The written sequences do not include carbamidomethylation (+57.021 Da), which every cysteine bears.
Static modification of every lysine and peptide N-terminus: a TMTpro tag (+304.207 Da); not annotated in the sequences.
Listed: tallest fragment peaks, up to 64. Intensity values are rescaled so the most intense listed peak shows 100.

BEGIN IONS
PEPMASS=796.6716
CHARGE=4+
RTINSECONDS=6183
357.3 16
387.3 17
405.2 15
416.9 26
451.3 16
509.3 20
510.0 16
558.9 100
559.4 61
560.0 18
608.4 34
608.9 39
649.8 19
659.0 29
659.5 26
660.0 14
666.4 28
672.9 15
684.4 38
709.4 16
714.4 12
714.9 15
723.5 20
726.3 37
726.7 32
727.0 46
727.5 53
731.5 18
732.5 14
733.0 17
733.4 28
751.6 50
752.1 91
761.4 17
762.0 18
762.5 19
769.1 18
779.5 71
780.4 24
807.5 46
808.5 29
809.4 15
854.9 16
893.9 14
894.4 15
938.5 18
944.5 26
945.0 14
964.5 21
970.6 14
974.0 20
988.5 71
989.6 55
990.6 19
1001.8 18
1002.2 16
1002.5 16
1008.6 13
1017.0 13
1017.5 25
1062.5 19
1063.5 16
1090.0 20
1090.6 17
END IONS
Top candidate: VVDITGQVVTEDATAAASYPAPVITDIY
Probability: 60%
Other candidates: nothing close
Annotated peaks: 988.5 y9; 989.6 y9 iso1; 1017.5 b7; 723.5 y6; 731.5 b4; 1017.0 b18++

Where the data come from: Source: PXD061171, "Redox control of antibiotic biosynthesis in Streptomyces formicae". The sample analysed here came from Streptomyces formicae. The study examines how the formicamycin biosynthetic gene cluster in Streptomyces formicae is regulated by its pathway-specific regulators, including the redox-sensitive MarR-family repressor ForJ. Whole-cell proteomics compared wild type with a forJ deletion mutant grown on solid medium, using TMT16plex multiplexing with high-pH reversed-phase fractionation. Digested with trypsin. The instrument was Orbitrap Eclipse, and the fragmentation method was CID. Fragment tolerance: 0.5 m/z.